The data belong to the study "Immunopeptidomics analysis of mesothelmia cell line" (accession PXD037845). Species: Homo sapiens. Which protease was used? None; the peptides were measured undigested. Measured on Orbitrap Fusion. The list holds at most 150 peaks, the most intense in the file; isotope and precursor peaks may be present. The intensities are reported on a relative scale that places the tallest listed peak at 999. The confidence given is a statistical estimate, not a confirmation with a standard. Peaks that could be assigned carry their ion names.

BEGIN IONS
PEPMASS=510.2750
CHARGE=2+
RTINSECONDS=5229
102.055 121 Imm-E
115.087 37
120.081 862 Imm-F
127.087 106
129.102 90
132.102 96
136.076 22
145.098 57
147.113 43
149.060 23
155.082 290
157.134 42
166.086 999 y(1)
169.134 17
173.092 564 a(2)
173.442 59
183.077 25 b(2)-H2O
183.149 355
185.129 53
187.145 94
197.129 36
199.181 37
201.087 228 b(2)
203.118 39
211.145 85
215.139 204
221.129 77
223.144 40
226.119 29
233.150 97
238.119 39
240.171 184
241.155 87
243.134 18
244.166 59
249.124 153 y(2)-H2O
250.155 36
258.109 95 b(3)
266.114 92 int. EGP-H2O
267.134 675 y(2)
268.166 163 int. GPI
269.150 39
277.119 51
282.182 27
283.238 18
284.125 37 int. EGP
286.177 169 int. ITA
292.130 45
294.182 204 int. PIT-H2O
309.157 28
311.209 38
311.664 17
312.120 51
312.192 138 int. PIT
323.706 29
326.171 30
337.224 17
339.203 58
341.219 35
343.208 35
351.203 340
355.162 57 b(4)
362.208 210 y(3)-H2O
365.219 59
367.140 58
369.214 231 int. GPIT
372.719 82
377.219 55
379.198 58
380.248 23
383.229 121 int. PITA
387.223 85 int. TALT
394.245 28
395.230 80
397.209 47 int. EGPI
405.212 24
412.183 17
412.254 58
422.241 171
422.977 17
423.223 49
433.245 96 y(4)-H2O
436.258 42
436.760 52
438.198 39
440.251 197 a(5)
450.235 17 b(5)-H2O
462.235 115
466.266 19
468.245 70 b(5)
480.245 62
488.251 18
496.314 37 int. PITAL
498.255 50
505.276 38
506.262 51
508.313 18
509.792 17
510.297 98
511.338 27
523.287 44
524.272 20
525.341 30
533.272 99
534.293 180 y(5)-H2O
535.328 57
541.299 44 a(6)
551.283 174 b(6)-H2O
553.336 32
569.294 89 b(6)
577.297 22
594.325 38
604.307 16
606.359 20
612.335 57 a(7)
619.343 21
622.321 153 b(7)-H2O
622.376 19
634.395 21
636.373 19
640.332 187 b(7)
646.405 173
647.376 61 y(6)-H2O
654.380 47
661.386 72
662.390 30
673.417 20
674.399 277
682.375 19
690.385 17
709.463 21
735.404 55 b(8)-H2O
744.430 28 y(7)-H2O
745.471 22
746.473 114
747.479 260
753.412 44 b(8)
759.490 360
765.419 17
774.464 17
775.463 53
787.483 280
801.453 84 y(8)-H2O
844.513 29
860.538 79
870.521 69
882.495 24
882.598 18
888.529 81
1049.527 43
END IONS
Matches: {"AEGPITALTF": "confident"}
Theoretical neutral mass: 1018.5335 Da
Bond coverage: 8 of 9
Protein's organism: Homo sapiens
Precursor neutral mass: 1018.535 Da
Order taken from the database: A1-E2